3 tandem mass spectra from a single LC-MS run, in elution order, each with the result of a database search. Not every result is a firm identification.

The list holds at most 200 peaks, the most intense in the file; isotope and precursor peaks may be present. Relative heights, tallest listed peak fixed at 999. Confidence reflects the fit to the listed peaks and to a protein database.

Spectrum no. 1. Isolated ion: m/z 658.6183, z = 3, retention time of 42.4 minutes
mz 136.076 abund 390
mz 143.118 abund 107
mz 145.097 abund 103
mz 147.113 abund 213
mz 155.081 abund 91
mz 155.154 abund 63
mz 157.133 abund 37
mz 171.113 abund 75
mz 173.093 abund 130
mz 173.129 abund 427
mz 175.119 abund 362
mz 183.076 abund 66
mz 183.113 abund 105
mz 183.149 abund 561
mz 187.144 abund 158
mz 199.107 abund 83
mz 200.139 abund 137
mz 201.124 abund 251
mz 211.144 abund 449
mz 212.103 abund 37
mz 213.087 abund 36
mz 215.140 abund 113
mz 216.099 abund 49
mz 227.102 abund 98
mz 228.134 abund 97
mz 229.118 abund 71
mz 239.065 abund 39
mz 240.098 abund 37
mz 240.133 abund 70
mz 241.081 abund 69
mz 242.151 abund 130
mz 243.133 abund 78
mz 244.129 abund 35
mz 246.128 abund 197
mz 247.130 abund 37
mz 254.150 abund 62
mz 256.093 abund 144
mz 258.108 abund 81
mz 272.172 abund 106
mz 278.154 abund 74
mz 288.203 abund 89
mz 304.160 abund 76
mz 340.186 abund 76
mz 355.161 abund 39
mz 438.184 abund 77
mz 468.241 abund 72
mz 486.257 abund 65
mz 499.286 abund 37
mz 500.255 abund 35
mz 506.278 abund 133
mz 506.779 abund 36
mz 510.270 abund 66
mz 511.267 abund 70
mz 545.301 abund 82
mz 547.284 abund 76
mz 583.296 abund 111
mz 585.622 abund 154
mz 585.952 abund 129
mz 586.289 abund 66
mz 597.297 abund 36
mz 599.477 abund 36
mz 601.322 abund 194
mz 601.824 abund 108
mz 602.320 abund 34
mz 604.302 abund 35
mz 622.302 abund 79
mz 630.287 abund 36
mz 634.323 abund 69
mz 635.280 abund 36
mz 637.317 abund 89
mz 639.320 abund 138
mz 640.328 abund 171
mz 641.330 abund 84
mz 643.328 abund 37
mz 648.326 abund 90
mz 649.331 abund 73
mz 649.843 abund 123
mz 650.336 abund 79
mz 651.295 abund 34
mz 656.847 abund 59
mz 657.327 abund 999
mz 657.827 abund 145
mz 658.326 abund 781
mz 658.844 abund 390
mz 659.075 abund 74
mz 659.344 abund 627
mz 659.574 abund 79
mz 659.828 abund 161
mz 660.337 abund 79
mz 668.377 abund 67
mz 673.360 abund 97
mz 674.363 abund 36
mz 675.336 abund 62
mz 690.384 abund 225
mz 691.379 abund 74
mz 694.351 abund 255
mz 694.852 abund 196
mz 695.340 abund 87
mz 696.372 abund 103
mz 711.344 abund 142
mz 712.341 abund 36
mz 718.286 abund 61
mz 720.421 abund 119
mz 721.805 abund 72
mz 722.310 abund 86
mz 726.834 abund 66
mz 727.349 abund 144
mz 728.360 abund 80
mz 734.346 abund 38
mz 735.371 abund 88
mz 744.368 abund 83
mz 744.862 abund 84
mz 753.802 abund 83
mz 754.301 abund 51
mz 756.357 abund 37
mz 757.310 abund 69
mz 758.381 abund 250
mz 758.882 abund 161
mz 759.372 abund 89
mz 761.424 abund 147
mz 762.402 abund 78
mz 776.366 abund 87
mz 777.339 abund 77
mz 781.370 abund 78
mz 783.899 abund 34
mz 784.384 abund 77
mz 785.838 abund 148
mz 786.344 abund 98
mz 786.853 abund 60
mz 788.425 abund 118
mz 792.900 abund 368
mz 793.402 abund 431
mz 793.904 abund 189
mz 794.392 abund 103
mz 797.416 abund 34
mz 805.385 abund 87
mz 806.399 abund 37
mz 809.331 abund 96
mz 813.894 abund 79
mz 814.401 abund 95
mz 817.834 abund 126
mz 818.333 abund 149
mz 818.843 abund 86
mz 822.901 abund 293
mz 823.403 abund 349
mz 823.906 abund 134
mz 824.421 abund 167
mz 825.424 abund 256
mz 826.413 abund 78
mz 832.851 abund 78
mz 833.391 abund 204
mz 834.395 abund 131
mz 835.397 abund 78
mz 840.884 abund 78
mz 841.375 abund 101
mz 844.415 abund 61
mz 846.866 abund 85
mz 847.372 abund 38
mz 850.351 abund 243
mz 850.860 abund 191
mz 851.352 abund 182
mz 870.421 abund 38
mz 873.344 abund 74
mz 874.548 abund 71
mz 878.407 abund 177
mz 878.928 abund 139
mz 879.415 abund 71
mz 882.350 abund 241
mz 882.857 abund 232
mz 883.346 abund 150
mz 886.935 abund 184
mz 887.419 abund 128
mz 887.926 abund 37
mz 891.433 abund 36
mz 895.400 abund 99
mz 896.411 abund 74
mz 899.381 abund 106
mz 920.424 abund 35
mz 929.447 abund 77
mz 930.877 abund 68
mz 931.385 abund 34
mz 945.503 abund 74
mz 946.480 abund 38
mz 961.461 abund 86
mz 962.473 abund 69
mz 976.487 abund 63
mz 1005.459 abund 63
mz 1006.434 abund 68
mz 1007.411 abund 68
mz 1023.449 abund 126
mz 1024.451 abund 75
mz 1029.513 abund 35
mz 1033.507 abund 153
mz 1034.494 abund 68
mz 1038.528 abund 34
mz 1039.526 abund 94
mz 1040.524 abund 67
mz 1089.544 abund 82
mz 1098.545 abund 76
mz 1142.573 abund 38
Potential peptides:
1. (+26)-LAEQAERYDDM(ox)ATC(cam)MK	0.40
2. something unlisted	0.60
Peak identities: y1 147.113, y2 278.154, y3 438.184, y6 757.310, y11²⁺ 718.286, y12²⁺ 753.802, y13²⁺ 817.834, y14²⁺ 882.350, b2 211.144, b3 340.186, b4 468.241, b7 824.421, y12-CH4SO²⁺ 721.805, y13-CH4SO²⁺ 785.838, y13-NH3²⁺ 809.331, y14-CH4SO²⁺ 850.351, y14-H2O²⁺ 873.344, b6-NH3 651.295, a2 183.149, Y immonium 136.076, y12-CH4SO²⁺ iso1 722.310, y12²⁺ iso1 754.301, y13-CH4SO²⁺ iso1 786.344, y13-CH4SO²⁺ iso2 786.853, y13²⁺ iso1 818.333, y14-CH4SO²⁺ iso1 850.860, y14²⁺ iso1 882.857

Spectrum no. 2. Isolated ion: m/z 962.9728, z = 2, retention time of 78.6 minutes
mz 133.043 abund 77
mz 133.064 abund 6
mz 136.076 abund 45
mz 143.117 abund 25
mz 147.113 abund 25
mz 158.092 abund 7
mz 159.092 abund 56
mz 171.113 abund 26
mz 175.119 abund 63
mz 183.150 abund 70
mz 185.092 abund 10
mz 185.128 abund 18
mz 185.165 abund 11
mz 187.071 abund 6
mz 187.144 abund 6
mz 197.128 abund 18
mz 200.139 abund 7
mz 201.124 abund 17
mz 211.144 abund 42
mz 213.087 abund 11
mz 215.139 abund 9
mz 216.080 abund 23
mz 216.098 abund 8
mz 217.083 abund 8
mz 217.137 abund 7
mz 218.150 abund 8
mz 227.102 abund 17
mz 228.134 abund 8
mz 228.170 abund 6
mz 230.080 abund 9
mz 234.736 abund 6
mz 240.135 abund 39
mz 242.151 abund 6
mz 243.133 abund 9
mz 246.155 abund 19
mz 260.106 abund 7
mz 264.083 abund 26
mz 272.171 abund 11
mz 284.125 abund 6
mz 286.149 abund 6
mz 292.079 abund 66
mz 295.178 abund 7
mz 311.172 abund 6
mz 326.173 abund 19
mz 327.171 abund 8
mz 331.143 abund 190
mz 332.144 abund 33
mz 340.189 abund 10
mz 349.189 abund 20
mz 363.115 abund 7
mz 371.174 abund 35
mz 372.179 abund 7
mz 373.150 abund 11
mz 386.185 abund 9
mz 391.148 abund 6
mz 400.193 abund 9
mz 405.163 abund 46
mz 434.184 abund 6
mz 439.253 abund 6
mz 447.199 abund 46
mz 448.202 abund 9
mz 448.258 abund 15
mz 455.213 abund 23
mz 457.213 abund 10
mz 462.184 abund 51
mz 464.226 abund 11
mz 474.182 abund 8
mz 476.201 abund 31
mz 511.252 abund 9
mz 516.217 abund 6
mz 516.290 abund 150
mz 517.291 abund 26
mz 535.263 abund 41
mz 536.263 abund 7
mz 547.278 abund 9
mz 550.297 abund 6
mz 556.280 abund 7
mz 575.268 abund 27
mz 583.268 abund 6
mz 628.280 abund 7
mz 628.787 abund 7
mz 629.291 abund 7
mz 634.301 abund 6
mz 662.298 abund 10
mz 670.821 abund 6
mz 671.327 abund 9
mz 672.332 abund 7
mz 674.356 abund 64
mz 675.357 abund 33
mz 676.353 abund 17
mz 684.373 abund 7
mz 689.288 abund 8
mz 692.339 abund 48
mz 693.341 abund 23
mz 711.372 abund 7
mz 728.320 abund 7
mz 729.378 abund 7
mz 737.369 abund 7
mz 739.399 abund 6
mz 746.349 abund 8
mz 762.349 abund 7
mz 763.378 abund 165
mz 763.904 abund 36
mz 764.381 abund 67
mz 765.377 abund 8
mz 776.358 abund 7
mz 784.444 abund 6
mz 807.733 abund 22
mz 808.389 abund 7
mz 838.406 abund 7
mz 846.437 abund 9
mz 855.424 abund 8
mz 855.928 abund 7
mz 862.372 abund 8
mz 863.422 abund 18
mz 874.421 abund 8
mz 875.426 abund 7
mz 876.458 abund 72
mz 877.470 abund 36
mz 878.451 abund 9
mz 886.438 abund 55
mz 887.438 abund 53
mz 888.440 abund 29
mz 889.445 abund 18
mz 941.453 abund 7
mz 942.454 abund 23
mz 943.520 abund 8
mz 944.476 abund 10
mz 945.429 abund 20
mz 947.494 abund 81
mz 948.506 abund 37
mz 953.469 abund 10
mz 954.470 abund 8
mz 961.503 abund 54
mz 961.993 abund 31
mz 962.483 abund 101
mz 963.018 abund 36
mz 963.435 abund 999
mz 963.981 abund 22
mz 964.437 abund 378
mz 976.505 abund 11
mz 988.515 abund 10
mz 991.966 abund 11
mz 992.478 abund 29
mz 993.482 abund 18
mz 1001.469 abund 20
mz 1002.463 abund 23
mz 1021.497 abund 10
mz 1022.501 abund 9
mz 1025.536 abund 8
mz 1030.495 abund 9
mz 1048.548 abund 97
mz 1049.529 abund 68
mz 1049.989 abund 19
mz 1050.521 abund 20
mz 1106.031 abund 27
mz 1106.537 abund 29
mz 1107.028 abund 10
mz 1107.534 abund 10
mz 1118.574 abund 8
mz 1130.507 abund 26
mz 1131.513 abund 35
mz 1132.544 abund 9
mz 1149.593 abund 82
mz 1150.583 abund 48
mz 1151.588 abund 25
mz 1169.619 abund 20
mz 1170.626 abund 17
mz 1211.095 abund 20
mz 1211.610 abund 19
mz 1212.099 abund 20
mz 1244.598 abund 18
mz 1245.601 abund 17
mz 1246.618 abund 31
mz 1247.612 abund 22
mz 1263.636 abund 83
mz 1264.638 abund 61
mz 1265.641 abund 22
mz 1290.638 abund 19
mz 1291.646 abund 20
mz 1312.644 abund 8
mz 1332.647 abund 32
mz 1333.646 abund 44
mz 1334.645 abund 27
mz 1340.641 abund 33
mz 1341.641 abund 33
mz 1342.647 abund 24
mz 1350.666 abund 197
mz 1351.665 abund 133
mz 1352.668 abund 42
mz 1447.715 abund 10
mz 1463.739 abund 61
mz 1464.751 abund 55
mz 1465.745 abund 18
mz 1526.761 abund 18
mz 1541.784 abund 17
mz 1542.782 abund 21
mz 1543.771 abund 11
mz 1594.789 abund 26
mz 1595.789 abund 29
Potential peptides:
1. AVC(cam)MLSNTTAIVEAW(diox)AR	0.90
Molecular formula: C81H133N23O27S2
Mass error: +6.6 ppm
Bonds covered: 14 of 16
From protein: Tubulin alpha chain-like 3 (Tubal3, Q3UX10)
Location: 381-397
Organism: Mus musculus
Peak identities: y1 175.119, y2 246.155, y3 464.226, y4 535.263, y6 763.378, y7 876.458, y8 947.494, y9 1048.548, y10 1149.593, y11 1263.636, y12 1350.666, y13 1463.739, y14 1594.789, b2 171.113, b3 331.143, b4 462.184, b5 575.268, b6 662.298, y1-NH3 158.092, y3-NH3 447.199, y6-NH3 746.349, y11-NH3 1246.618, y12-H2O 1332.647, y12-NH3 1333.646, b12-NH3 1244.598, a2 143.117, internal AI 185.128, internal LS 201.124, internal NT 216.098, internal VC(cam) 260.106, internal C(cam)M-CO 264.083, internal C(cam)M 292.079, internal VC(cam)M 391.148, internal C(cam)ML 405.163, C(cam) immonium 133.043, W immonium 159.092, b3 iso1 332.144, y3-NH3 iso1 448.202, y4 iso1 536.263, y6 iso1 764.381, b12-NH3 iso1 1245.601, y11-NH3 iso1 1247.612, y11 iso1 1264.638, y11 iso2 1265.641, y12-NH3 iso1 1334.645, y12 iso1 1351.665, y12 iso2 1352.668, y13 iso1 1464.751, y13 iso2 1465.745, y14 iso1 1595.789

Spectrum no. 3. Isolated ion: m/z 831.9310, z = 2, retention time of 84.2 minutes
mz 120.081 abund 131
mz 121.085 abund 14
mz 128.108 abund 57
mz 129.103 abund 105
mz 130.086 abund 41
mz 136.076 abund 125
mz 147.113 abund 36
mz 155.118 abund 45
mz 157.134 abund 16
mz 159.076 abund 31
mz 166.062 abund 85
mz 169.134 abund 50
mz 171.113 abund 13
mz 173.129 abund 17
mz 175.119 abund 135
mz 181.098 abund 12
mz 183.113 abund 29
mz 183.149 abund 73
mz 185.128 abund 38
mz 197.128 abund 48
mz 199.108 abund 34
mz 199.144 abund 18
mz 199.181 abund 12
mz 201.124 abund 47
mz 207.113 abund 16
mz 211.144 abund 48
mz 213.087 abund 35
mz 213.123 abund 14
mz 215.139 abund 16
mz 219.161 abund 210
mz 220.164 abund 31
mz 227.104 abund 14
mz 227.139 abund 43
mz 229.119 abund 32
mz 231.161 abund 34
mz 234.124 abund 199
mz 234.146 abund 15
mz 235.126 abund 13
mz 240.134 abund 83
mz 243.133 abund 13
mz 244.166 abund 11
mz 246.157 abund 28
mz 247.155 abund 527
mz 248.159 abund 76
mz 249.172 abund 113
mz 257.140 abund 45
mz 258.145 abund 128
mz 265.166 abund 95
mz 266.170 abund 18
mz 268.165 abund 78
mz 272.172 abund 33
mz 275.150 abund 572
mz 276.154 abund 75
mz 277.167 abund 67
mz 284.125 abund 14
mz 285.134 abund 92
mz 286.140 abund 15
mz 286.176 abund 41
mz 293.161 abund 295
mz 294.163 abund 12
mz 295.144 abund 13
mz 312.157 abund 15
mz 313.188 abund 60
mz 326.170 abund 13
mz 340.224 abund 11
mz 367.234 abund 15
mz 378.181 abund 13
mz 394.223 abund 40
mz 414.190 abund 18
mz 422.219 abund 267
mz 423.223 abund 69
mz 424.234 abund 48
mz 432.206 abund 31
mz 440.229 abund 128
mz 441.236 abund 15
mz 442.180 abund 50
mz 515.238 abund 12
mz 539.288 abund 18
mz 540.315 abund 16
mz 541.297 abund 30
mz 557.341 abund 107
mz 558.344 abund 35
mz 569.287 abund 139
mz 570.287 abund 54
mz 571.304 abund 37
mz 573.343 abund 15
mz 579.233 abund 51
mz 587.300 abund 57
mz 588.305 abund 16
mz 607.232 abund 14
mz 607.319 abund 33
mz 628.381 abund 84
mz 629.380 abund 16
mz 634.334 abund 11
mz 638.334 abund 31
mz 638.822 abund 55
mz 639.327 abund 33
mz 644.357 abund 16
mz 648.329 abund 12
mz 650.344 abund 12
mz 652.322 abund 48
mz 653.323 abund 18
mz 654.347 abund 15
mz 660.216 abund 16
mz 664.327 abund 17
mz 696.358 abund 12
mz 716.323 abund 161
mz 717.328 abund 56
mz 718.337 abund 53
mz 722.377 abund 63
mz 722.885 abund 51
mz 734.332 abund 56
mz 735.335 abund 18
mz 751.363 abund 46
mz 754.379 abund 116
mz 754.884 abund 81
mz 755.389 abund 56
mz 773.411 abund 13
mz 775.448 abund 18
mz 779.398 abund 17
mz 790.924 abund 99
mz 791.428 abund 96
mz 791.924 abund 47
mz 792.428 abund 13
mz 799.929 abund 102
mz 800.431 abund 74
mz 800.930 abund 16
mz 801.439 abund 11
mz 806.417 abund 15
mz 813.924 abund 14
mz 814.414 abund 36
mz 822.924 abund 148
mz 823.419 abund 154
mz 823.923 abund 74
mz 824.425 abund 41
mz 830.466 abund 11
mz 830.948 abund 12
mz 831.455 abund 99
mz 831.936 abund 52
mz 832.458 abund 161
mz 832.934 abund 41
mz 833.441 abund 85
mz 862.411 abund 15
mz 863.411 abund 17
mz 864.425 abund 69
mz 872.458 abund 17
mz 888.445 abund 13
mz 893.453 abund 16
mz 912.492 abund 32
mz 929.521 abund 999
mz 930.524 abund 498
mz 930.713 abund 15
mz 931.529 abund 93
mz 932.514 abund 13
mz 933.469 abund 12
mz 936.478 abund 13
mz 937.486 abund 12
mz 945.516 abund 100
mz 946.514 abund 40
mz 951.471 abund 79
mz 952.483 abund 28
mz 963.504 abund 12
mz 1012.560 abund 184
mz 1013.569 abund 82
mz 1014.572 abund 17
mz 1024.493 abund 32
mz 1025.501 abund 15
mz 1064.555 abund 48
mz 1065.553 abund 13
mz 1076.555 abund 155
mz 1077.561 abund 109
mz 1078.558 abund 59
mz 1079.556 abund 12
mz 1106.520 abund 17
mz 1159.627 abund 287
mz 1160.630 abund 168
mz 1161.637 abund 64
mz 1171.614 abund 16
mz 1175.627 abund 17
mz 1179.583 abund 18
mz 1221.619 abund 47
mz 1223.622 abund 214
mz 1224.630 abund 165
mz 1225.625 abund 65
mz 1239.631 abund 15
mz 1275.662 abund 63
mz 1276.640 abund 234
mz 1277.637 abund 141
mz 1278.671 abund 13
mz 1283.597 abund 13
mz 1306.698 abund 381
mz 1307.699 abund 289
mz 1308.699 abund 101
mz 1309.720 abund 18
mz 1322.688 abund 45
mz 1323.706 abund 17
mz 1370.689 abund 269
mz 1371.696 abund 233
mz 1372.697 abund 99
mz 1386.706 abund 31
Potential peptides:
1. (ac)-LHFFM(ox)PGFAPLTAR	0.85
2. something unlisted	0.15
Molecular formula: C80H115N19O18S
Mass error: +5.2 ppm
Bonds covered: 10 of 13
Peak identities: y1 175.119, y2 246.157, y5 557.341, y6 628.381, y7 775.448, y9 929.521, y10 1076.555, y11 1223.622, y12 1370.689, y13²⁺ 754.379, b2 293.161, b3 440.229, b4 587.300, b5 734.332, b9 1106.520, y5-NH3 540.315, y9-NH3 912.492, y10-CH4SO 1012.560, y11-CH4SO 1159.627, y12-CH4SO 1306.698, y13-CH4SO²⁺ 722.377, b2-H2O 275.150, b3-H2O 422.219, b4-H2O 569.287, b5-H2O 716.323, a1 128.108, a2 265.166, parent-CH4SO²⁺ 799.929, parent-H2O²⁺ 822.924, internal PL-CO 183.149, internal LT-H2O 197.128, internal PL 211.144, internal LT 215.139, internal HF-CO 257.140, internal LTA-H2O 268.165, internal HF 285.134, internal LTA 286.176, internal FF 295.144, internal HFF 432.206, internal FFM(ox) 442.180, F immonium 120.081, F immonium iso1 121.085, a2 iso1 266.170, b2-H2O iso1 276.154, internal HF iso1 286.140, b2 iso1 294.163, b3-H2O iso1 423.223, b3 iso1 441.236, y5 iso1 558.344, b4-H2O iso1 570.287, b4 iso1 588.305, y6 iso1 629.380, b5-H2O iso1 717.328, b5-H2O iso2 718.337, y13-CH4SO²⁺ iso1 722.885, b5 iso1 735.335, y13²⁺ iso1 754.884, y13²⁺ iso2 755.389, parent-CH4SO²⁺ iso1 800.431, parent-CH4SO²⁺ iso2 800.930, parent-CH4SO²⁺ iso3 801.439, parent-H2O²⁺ iso1 823.419, parent-H2O²⁺ iso2 823.923, parent-H2O²⁺ iso3 824.425, y9 iso1 930.524, y9 iso2 931.529, y10-CH4SO iso1 1013.569, y10-CH4SO iso2 1014.572, y10 iso1 1077.561, y10 iso2 1078.558, y10 iso3 1079.556, y11-CH4SO iso1 1160.630, y11-CH4SO iso2 1161.637, y11 iso1 1224.630, y11 iso2 1225.625, y12-CH4SO iso1 1307.699, y12-CH4SO iso2 1308.699, y12 iso1 1371.696, y12 iso2 1372.697

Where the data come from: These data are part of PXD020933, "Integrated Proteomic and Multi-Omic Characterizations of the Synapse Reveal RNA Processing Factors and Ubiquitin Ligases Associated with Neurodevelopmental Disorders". The study covers Homo sapiens and Mus musculus. Conditions of this sample: strain: hiPSC-derived induced neurons; material: induced neurons; time: 3 weeks; extract: postsynaptic density fraction. Enzymatic digestion was performed using trypsin. Spectra were recorded on Q Exactive using HCD fragmentation.